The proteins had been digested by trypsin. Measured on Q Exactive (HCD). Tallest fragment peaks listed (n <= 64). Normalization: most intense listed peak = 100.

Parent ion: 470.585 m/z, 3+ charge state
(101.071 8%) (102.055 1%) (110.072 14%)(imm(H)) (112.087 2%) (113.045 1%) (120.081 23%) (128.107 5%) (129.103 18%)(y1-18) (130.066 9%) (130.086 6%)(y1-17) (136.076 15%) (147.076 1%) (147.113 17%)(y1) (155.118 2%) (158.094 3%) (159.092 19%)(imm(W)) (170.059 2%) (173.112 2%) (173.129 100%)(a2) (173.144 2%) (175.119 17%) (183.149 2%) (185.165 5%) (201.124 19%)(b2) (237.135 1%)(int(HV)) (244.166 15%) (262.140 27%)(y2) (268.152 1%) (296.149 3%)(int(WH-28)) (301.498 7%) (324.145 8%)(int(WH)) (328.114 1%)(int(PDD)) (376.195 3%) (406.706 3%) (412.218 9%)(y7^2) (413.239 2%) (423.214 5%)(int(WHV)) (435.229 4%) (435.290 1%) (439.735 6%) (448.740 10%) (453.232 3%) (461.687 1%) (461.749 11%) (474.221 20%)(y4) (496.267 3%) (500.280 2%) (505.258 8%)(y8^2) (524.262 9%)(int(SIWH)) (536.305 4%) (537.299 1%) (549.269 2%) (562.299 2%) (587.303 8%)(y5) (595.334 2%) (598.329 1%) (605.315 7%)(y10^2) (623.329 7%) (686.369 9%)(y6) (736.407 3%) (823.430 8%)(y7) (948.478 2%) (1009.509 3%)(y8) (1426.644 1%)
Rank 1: TVSIWHVLPDDK
Assignment confidence: very strong
Lower-ranked matches: none
Chemical formula: C65H100N16O19
Explained intensity: 62%
Backbone bonds with an ion: 8 of 11
Protein: mitogen-activated protein kinase kinase kinase (MAP3K5, A0A1D5PTJ8)
Protein's organism: Gallus gallus
Residues whose order the peaks leave open: T1-V2, S3-I4, P9-D10